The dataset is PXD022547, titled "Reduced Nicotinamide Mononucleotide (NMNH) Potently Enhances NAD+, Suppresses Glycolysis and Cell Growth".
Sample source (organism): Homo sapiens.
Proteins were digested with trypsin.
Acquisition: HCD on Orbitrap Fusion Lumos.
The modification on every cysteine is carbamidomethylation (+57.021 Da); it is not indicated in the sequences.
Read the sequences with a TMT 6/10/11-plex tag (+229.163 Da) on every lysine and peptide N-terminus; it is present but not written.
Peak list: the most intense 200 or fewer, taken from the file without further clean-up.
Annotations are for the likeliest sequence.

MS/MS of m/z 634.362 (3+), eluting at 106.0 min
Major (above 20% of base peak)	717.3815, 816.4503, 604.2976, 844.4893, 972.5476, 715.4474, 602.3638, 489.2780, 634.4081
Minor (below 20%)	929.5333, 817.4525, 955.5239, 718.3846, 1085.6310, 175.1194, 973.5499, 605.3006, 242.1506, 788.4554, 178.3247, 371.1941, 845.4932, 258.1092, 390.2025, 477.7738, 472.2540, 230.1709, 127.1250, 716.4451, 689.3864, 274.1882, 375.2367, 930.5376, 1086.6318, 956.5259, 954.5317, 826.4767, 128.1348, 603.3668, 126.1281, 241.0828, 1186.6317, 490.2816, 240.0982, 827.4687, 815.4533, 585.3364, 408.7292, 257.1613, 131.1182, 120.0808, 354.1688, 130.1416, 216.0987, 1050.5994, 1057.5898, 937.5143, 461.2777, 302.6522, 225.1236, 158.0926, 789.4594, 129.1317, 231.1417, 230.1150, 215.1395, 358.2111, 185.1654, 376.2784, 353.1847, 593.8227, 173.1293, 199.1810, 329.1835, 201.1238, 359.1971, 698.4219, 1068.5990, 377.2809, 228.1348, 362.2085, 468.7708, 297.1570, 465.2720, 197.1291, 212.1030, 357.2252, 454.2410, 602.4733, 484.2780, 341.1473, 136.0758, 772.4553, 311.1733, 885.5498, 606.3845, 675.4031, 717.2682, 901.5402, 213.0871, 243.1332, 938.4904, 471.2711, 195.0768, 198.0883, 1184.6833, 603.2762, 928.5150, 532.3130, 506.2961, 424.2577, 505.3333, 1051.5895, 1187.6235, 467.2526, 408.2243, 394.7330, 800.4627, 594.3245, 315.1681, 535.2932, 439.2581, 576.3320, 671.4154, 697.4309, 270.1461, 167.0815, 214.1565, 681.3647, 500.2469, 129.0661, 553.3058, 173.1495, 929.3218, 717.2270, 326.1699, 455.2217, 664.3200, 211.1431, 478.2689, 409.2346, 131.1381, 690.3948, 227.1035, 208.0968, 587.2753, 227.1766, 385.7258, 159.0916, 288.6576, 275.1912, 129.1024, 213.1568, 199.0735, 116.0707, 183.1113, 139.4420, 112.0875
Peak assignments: 175.1194 y1 +R, 274.1882 y2 +V, 375.2367 y3 +T, 602.3638 y5 +IN, 715.4474 y6 +L, 844.4893 y7 +E, 972.5476 y8 +Q, 1085.6310 y9 +I, 390.2025 b1 +C, 604.2976 b3 +VD, 717.3815 b4 +L, 816.4503 b5 +V, 929.5333 b6 +I, 1057.5898 b7 +Q, 1186.6317 b8 +E, 158.0926 y1-NH3, 257.1613 y2-NH3, 357.2252 y3-H2O, 358.2111 y3-NH3, 471.2711 y4-H2O, 472.2540 y4-NH3, 585.3364 y5-NH3, 697.4309 y6-H2O, 698.4219 y6-NH3, 826.4767 y7-H2O, 827.4687 y7-NH3, 954.5317 y8-H2O, 955.5239 y8-NH3, 477.7738 y8-H2O^2+, 478.2689 y8-NH3^2+, 1068.5990 y9-NH3, 362.2085 a1, 461.2777 a2, 689.3864 a4, 788.4554 a5, 901.5402 a6, 173.1293 int TV-CO, 183.1113 int TV-H2O, 198.0883 int NT-H2O, 199.1810 int LI-CO, 201.1238 int TV, 214.1565 int IQ-CO, 215.1395 int EL-CO, 216.0987 int NT, 225.1236 int EL-H2O, 227.1766 int LI, 228.1348 int IN, 230.1150 int QE-CO, 240.0982 int QE-H2O, 242.1506 int IQ, 243.1332 int EL, 258.1092 int QE, 297.1570 int NTV-H2O, 311.1733 int INT-H2O, 315.1681 int NTV, 329.1835 int INT, 353.1847 int IQE-H2O, 371.1941 int IQE, 484.2780 int IQEL, 112.0875 Imm-R-NH3, 230.1709 tag ion, 126.1281 tag reporter, 127.1250 tag reporter, 128.1348 tag reporter, 129.1317 tag reporter, 130.1416 tag reporter, 131.1381 tag reporter, 275.1912 y2 iso1, 603.3668 y5 iso1, 605.3006 b3 iso1, 690.3948 a4 iso1, 716.4451 y6 iso1, 718.3846 b4 iso1, 789.4594 a5 iso1, 817.4525 b5 iso1, 845.4932 y7 iso1, 930.5376 b6 iso1, 956.5259 y8-NH3 iso1, 973.5499 y8 iso1, 1086.6318 y9 iso1
Likeliest peptide: CVDLVIQELINTVR
P(correct): 0.99
Alternatives: -
Chemical formula: C80[13C]4H146N21[15N]O25S; Protein: Dynamin-2 (DNM2, P50570); Measured neutral mass: 1900.064 Da; Order not fixed by the main ion series: V2-D3, I10-N11